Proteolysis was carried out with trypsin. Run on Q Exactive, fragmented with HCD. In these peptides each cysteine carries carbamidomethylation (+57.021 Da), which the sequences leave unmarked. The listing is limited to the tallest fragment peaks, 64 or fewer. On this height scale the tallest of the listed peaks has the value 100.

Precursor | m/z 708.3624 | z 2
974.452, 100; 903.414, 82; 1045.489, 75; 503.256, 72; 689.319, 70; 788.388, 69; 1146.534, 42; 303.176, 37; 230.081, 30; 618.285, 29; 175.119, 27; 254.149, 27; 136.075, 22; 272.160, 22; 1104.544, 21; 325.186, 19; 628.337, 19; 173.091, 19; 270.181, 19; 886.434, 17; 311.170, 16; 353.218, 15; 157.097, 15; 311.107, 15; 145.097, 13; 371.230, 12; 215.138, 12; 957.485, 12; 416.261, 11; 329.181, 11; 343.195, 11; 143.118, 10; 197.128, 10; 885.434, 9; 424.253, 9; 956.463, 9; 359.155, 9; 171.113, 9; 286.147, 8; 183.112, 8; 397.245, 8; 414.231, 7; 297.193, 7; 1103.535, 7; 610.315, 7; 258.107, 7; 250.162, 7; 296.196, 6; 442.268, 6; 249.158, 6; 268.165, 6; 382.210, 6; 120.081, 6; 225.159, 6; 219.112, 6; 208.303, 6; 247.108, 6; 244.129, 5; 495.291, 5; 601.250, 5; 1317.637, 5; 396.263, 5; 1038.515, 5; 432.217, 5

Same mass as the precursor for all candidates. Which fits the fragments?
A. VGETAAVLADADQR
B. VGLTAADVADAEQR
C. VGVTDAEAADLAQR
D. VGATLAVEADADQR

B; VGLTAADVADAEQR.

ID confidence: 99%
Peak assignments: 143.118 (int. GL-CO), 145.097 (int. TA-CO), 157.097 (b2+), 171.113 (int. GL), 173.091 (int. TA), 175.119 (y1+), 197.128 (int. LT-H2O), 215.138 (int. LT), 244.129 (int. TAA), 254.149 (int. GLT-H2O), 258.107 (int. EQ), 270.181 (b3+), 272.160 (int. GLT), 286.147 (y2-NH3+), 303.176 (y2+), 343.195 (int. GLTA), 353.218 (b4-H2O+), 359.155 (int. TAAD), 371.230 (b4+), 424.253 (b5-H2O+), 432.217 (y3+), 442.268 (b5+), 495.291 (b6-H2O+), 503.256 (y4+), 601.250 (y5-NH3+), 610.315 (b7-H2O+), 618.285 (y5+), 689.319 (y6+), 788.388 (y7+), 903.414 (y8+), 974.452 (y9+), 1045.489 (y10+), 1146.534 (y11+)